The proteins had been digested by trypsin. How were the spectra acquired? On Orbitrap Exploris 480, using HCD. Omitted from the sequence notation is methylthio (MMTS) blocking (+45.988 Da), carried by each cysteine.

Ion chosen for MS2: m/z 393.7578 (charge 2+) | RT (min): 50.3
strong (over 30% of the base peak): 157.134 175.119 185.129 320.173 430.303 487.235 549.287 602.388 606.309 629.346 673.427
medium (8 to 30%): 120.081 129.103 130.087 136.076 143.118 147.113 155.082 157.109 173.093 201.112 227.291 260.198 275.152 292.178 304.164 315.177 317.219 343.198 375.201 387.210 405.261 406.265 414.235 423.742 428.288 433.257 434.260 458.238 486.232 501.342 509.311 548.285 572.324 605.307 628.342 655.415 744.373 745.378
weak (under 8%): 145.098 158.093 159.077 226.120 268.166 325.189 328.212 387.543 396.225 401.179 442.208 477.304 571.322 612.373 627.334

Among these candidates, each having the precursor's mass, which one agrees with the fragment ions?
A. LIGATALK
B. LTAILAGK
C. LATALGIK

LATALGIK, option C. Matching the b and y ions to the spectrum gives 3 for A, 3 for B and 8 for C.

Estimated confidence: firm
Fragment assignments: 147.113 is y1, 260.198 is y2, 317.219 is y3, 430.303 is y4, 501.342 is y5, 602.388 is y6, 673.427 is y7, 185.129 is b2, 129.103 is y1-18, 130.087 is y1-17, 655.415 is y7-18, 328.212 is y7-18^2, 268.166 is b3-18, 509.311 is b6-18, 157.134 is a2, 343.198 is internal TALG